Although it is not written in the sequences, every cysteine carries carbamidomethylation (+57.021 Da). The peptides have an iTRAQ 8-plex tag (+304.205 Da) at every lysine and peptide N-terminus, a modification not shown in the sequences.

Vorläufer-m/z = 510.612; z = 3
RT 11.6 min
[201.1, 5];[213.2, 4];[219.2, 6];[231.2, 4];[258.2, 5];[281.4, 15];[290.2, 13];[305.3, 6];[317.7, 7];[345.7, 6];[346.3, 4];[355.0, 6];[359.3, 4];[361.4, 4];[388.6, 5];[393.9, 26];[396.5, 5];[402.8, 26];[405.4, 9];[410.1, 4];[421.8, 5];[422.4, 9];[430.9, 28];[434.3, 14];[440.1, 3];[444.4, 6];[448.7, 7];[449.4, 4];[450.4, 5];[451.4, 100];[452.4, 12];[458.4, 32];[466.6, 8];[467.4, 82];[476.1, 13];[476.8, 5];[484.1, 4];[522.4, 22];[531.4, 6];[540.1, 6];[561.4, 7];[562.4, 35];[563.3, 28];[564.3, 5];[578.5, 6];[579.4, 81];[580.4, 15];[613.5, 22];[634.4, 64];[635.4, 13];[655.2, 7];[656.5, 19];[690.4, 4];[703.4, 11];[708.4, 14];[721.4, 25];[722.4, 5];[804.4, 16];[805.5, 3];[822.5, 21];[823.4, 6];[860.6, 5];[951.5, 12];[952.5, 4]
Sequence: EEASTEQK
Probability correct: 99%
Mods: only the fixed ones
Molecular formula: C50[13C]14H108N16[15N]2O24
Share of listed intensity explained: 62%
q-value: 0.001
Precursor neutral mass: 1528.814 Da
Peak identities:
[201.1, 5] ?;[213.2, 4] ?;[219.2, 6] ?;[231.2, 4] ?;[258.2, 5] ?;[281.4, 15] ?;[290.2, 13] y2 2+;[305.3, 6] ?;[317.7, 7] ?;[345.7, 6] ?;[346.3, 4] ?;[355.0, 6] ?;[359.3, 4] ?;[361.4, 4] b4 2+;[388.6, 5] ?;[393.9, 26] ?;[396.5, 5] ?;[402.8, 26] b5-H2O 2+;[405.4, 9] y4 2+;[410.1, 4] ?;[421.8, 5] ?;[422.4, 9] ?;[430.9, 28] ?;[434.3, 14] b1;[440.1, 3] ?;[444.4, 6] ?;[448.7, 7] y5 2+;[449.4, 4] ?;[450.4, 5] ?;[451.4, 100] y1;[452.4, 12] y1 isotope;[458.4, 32] ?;[466.6, 8] ?;[467.4, 82] b6-H2O 2+;[476.1, 13] ?;[476.8, 5] ?;[484.1, 4] ?;[522.4, 22] ?;[531.4, 6] ?;[540.1, 6] ?;[561.4, 7] y2-H2O;[562.4, 35] y2-NH3;[563.3, 28] ?;[564.3, 5] ?;[578.5, 6] ?;[579.4, 81] y2;[580.4, 15] y2 isotope;[613.5, 22] ?;[634.4, 64] b3;[635.4, 13] b3 isotope;[655.2, 7] ?;[656.5, 19] ?;[690.4, 4] ?;[703.4, 11] b4-H2O;[708.4, 14] y3;[721.4, 25] b4;[722.4, 5] b4 isotope;[804.4, 16] b5-H2O;[805.5, 3] b5-H2O isotope;[822.5, 21] b5;[823.4, 6] b5 isotope;[860.6, 5] ?;[951.5, 12] b6;[952.5, 4] b6 isotope

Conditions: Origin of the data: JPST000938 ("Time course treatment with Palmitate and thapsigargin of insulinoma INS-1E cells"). Derived from Rattus rattus. Recorded for this sample: material: INS-1E insulinoma cells; strain: INS-1E. Protein cleavage by trypsin. MS instrument: LTQ Orbitrap Velos | fragmentation: CID. Fragment masses are of low resolution, good to about 0.5 m/z.